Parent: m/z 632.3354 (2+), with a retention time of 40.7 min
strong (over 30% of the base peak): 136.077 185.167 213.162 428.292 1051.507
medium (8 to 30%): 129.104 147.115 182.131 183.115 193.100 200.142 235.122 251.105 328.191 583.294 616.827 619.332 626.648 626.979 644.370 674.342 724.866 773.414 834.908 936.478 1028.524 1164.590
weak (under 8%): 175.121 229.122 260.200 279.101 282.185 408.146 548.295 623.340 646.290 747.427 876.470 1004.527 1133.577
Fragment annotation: 147.115 -> y1 +K, 260.200 -> y2 +I, 428.292 -> y4 +PA, 644.370 -> y6 +SE, 773.414 -> y7 +E, 936.478 -> y8 +Y, 1051.507 -> y9 +D, 1164.590 -> y10 +L, 213.162 -> b2 +VL, 328.191 -> b3 +D, 129.104 -> y1-H2O, 185.167 -> a2, 229.122 -> internal LD, 251.105 -> internal DY-CO, 279.101 -> internal DY, 282.185 -> internal PAI, 408.146 -> internal DYE, 136.077 -> immonium Y
Peptide matches: {"VLDYESEPAIK": 0.99}
Mods: none; Chemical formula: C57H90N12O20; Monoisotopic mass: 1262.6394 Da; Observed mass: 1262.656 Da; Residues the ladder does not order: S6-E7, P8-A9

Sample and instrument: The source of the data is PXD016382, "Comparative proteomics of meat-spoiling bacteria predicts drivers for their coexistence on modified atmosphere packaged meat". The sample: material: bacterial cells; medium: meat simulation medium; time: exponential growth phase. Proteins were cut into peptides with trypsin. MS2 spectra: HCD, acquired on Q Exactive HF-X.